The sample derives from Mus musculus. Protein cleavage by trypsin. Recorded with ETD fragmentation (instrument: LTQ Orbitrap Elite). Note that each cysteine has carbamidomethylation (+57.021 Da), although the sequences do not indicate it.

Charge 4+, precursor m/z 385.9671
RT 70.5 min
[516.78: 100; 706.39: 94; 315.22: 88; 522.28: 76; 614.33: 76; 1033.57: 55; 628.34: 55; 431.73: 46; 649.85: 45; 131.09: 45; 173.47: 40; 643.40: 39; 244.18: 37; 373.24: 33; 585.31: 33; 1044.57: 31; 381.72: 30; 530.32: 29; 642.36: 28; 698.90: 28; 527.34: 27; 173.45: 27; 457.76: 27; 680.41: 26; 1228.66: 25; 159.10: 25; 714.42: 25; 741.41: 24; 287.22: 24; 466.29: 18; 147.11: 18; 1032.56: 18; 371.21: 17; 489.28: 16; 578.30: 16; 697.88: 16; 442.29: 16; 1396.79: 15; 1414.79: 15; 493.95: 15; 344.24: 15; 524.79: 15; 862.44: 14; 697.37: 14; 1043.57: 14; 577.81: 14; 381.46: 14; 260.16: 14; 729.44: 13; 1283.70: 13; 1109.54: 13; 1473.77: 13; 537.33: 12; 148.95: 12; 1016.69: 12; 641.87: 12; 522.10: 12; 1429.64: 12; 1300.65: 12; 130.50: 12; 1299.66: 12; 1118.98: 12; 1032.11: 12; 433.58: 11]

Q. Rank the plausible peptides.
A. ELLHAVHPESPALK
Est. probability: 0.99

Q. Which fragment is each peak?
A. z10^2+ at 516.78; c13^2+ at 706.39; z3 at 315.22; c9^2+ at 522.28; c11^2+ at 614.33; z10+H at 1033.57; z6 at 628.34; z8^2+ at 431.73; c12^2+ at 649.85; z1 at 131.09; z2 at 244.18; c3 at 373.24; z11^2+ at 585.31; c8^2+ at 457.76; c6 at 680.41; y1 at 147.11; z10 at 1032.56; z13+H at 1396.79; z8 at 862.44; c9 at 1043.57; c2 at 260.16; z12^2+ at 641.87